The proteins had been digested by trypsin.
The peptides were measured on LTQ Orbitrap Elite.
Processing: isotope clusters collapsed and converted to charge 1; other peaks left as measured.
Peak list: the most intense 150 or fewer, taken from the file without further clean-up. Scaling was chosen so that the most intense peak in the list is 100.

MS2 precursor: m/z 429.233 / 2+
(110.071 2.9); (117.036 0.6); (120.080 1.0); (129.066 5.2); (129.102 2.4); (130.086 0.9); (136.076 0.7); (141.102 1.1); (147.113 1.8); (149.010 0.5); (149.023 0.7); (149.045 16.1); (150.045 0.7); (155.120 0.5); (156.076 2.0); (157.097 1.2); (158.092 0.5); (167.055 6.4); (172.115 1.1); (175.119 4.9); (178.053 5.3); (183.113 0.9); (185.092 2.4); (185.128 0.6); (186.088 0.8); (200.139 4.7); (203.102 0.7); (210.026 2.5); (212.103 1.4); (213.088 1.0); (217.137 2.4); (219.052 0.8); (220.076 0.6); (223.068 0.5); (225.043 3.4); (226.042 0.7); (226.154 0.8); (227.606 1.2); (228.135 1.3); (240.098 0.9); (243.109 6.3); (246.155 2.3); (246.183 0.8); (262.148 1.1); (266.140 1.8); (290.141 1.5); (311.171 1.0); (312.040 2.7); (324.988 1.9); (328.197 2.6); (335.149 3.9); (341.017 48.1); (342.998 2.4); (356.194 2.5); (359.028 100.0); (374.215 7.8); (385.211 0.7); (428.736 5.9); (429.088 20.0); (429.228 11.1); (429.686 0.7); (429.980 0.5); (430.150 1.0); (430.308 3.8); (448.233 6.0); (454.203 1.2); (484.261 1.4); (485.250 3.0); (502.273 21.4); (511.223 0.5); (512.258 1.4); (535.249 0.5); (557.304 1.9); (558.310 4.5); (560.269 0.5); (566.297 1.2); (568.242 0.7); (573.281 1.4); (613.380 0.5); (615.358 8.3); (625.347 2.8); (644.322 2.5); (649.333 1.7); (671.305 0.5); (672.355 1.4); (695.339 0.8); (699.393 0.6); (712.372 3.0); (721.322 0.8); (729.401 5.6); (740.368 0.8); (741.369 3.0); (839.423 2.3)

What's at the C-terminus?
Arginine, symbol R.

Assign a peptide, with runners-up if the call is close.
1. GANIQQAR	firm

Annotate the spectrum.
129.066: b2
158.092: y1-NH3
175.119: y1
243.109: b3
246.155: y2
328.197: a4
356.194: b4
374.215: y3
484.261: y4-H2O
485.250: y4-NH3
502.273: y4
615.358: y5
712.372: y6-NH3
729.401: y6

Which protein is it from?
RNA-binding protein FXR2 (FXR2, P51116), residues 248 to 255 (shared; other genes: 1).

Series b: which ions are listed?
b2, b3 and b4.

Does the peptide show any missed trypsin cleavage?
Count: 0.

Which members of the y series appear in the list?
y1, y2, y3, y4, y5 and y6.